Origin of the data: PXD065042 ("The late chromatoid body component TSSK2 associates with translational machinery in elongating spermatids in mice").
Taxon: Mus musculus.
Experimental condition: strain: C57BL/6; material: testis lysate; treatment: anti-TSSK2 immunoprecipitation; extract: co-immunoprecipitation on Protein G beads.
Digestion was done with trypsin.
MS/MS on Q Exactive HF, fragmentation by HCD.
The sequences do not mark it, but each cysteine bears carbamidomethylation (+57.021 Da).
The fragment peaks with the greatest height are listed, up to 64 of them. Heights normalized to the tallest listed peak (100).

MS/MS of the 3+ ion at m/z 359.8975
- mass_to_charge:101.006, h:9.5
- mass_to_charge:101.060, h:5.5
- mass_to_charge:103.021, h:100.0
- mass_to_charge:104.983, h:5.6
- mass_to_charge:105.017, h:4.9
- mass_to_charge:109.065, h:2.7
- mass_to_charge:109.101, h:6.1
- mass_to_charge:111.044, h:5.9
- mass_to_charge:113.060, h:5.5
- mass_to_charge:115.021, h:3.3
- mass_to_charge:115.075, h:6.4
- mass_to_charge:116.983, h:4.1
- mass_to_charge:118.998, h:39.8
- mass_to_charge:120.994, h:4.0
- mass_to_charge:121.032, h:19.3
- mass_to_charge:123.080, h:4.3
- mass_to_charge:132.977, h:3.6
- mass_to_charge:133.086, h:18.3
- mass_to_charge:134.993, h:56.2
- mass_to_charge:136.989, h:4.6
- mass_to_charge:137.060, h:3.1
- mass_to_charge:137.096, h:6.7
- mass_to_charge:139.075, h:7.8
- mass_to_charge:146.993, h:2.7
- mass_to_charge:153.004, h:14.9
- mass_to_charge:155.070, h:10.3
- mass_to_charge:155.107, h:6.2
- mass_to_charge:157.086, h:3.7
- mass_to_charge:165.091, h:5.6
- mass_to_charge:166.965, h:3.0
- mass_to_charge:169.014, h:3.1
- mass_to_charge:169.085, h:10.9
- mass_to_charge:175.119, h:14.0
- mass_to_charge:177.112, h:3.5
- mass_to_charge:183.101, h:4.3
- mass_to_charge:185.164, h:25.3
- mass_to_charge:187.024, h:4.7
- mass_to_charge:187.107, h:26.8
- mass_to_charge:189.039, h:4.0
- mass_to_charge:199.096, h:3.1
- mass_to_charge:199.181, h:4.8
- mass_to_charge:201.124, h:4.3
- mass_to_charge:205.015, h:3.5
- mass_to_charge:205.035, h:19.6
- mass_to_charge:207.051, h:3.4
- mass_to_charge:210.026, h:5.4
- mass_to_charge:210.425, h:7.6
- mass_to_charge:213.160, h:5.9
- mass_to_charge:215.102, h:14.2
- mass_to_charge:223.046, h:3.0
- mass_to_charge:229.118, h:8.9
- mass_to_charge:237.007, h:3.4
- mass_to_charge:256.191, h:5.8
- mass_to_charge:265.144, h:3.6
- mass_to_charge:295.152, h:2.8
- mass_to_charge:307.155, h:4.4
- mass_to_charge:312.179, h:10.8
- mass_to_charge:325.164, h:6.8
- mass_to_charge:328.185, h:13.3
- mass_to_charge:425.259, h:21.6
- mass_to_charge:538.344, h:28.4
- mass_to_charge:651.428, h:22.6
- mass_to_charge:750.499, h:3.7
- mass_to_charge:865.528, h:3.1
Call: VLDVLLLHR (0.99)
PTMs: none
Monoisotopic mass: 1076.6706 Da
Bond coverage: 7 of 8
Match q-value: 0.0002
Neutral mass: 1076.671 Da
Peak identities:
538.344	y4
185.164	a2
651.428	y5
425.259	y3
175.119	y1
328.185	b3
312.179	y2
213.160	b2
750.499	y6
865.528	y7
295.152	y2-NH3